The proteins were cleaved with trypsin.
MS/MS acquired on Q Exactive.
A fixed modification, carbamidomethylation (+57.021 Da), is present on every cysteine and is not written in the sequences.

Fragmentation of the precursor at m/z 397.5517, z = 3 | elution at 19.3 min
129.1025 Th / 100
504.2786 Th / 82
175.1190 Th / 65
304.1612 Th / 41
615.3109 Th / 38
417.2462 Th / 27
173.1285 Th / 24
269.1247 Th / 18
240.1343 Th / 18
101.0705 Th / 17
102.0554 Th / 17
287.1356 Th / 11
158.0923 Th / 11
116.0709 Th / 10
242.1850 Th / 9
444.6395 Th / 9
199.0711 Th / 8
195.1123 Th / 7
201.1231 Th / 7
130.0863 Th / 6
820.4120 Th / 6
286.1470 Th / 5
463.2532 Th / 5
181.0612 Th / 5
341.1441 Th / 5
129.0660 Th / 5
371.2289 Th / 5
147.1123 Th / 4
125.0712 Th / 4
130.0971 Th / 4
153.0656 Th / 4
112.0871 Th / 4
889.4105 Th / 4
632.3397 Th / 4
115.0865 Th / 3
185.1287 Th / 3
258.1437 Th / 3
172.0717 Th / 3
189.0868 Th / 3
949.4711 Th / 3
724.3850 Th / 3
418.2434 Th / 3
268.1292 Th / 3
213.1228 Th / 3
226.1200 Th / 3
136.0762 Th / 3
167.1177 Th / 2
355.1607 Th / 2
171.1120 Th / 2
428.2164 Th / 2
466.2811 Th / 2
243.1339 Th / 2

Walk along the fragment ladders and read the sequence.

A precursor at m/z 397.5517 with charge 3+ means a neutral mass of 1189.633 Da.

y series (read from the C-terminus; start 19.018, water plus a proton):
y1 175.1190: +156.1012 = R
y2 304.1612: +129.0422 = E
y3 417.2462: +113.0850 = L/I
y4 504.2786: +87.0324 = S
y5 632.3397: +128.0611 = Q
y7 820.4120: +188.0723 = possibly G + M, or S + T (order not shown)
Last y ion to MH+: 370.23 = an open gap

With a proton (1.007) as the starting point, the b ladder from the N-terminus reads:
b2 242.1850: +241.1777 = possibly K + L/I (order not shown)
b3 371.2289: +129.0439 = E

From these steps alone: <241.1777>E<188.0723>QSLER. L = Leu or Ile.

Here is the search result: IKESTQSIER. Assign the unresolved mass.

IK weighs 241.179, for the gap of 241.1777.
ST weighs 188.080, for the gap of 188.0723.
Total: 1189.630 Da calculated, 1189.633 Da from the precursor.

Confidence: confident, 98%
Explained peaks: imm Q (101.0705); imm E (102.0554); imm R-NH3 (112.0871); y1-NH3 (158.0923); int SI-CO (173.1285); y1 (175.1190); int ST (189.0868); int SI (201.1231); int KE-H2O (240.1343); b2 (242.1850); int IE (243.1339); int KE (258.1437); y2-H2O (286.1470); y2-NH3 (287.1356); y2 (304.1612); b3 (371.2289); y3 (417.2462); y4 (504.2786); y5-NH3 (615.3109); y5 (632.3397); y7 (820.4120)